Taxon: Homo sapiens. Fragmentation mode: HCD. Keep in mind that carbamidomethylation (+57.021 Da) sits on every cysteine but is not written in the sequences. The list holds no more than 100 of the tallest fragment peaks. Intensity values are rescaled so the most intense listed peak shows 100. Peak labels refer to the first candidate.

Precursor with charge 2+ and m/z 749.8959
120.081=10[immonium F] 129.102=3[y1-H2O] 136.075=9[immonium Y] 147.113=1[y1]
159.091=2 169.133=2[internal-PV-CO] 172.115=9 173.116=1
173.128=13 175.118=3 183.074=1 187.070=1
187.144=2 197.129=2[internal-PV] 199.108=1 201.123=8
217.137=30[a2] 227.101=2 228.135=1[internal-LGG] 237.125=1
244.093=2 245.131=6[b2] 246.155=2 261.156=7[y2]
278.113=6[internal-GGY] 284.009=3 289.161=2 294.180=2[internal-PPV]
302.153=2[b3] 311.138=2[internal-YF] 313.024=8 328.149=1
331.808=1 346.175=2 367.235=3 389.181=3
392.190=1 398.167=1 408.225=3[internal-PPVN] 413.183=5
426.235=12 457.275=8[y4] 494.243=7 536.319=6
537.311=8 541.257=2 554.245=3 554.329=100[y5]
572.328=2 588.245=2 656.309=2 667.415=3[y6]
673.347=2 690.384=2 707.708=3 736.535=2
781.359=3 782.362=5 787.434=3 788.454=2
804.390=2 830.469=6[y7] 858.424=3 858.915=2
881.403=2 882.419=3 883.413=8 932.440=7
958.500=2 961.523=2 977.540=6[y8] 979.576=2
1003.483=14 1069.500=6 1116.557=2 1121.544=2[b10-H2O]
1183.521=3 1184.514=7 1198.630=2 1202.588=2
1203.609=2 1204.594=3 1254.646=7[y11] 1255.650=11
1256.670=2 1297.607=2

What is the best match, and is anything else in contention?
MLGGYFYIPPVNK
Probability correct: 90%

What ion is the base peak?
The annotation at m/z 554.329 is y5, which stands for the last 5 residues (PPVNK), charge 1+.

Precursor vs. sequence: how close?
Computed m/z 749.8918, giving +5.5 ppm error.